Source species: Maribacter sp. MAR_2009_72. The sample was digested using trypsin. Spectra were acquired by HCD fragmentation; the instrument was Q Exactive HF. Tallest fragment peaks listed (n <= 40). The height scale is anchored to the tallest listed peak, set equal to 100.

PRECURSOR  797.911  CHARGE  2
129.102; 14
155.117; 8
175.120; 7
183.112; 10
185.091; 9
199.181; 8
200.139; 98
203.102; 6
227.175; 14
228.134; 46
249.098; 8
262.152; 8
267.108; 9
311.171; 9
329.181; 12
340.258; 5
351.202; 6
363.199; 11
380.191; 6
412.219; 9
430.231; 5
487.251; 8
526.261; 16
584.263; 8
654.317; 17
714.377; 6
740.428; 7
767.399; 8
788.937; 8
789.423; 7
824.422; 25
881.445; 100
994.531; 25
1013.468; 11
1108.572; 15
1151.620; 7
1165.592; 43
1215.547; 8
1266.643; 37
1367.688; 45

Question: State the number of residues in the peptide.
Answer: 15 residues in total.

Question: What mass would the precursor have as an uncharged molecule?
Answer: Neutral mass: 1593.807 Da; formula: (m/z − 1.00728) × 2.

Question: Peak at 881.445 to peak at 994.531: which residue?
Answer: The step is 113.086; leucine or isoleucine (L/I) has residue mass 113.084 and matches it.

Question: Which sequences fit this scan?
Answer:
1) NITTGNLGGLQYTSR (confidence 99%)

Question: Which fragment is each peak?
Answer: 175.120: y_1; 185.091: internal TT-H2O; 200.139: a_2; 203.102: internal TT; 228.134: b_2; 262.152: y_2; 311.171: b_3-H2O; 329.181: b_3; 363.199: y_3; 412.219: b_4-H2O; 430.231: b_4; 487.251: b_5; 526.261: y_4; 584.263: b_6-NH3; 654.317: y_5; 714.377: b_7; 767.399: y_6; 824.422: y_7; 881.445: y_8; 994.531: y_9; 1108.572: y_10; 1165.592: y_11; 1266.643: y_12; 1367.688: y_13

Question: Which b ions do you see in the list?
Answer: b2, b3, b4, b5 and b7.

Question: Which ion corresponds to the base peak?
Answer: The peak at m/z 881.445 comes from y_8, that is, the last 8 residues (GGLQYTSR), charge 1+.

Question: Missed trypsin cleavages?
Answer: The peptide contains none.

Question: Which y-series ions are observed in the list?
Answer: y1, y2, y3, y4, y5, y6, y7, y8, y9, y10, y11, y12 and y13.